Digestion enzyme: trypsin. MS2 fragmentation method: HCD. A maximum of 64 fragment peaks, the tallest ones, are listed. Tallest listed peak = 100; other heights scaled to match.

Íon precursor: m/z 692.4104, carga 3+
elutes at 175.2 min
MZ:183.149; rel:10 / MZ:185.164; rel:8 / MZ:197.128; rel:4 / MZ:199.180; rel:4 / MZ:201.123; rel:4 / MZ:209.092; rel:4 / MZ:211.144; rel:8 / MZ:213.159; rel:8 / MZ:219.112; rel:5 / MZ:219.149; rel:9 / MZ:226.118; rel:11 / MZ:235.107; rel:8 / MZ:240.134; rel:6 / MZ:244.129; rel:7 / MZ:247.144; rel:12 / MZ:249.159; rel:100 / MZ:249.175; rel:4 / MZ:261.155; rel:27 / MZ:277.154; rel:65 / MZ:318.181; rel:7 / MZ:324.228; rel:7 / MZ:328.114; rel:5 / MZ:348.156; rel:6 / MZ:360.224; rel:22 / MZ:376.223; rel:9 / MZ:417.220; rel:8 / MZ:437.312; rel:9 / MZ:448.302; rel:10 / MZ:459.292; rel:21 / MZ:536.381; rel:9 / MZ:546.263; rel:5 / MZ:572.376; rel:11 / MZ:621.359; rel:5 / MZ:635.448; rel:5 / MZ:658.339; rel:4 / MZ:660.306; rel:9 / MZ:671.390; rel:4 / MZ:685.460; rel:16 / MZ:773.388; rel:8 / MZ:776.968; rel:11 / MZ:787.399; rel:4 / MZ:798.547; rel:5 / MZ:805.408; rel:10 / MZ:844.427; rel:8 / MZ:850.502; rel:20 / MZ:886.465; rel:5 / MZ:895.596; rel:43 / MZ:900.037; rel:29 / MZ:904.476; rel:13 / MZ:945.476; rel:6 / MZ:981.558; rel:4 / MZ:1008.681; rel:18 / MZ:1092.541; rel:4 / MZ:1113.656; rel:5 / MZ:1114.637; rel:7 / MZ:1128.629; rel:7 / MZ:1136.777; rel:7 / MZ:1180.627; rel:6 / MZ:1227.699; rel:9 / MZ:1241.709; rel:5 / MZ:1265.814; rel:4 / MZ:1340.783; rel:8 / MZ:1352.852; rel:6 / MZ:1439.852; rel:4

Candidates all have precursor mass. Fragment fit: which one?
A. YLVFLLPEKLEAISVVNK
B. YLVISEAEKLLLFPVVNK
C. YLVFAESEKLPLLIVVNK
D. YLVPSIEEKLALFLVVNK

C
The counts of b and y ions that match are 9 for A, 7 for B, 18 for C and 8 for D.

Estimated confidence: 99%
Fragment annotation: 183.149 int(LP-CO), 185.164 int(LV-CO), 211.144 int(LP), 213.159 int(LV), 219.112 int(FA), 219.149 int(VF-CO), 244.129 y(2)-NH3, 247.144 int(VF), 249.159 a(2), 261.155 y(2), 277.154 b(2), 318.181 int(VFA), 324.228 int(LPL), 348.156 int(FAE), 360.224 y(3), 376.223 b(3), 437.312 int(LPLL), 448.302 y(8)^2, 459.292 y(4), 536.381 int(PLLIV), 572.376 y(5), 635.448 int(PLLIVV), 685.460 y(6), 776.968 y(14)^2, 798.547 y(7), 850.502 y(15)^2, 895.596 y(8), 900.037 y(16)^2, 1008.681 y(9), 1136.777 y(10), 1180.627 b(10), 1265.814 y(11), 1352.852 y(12)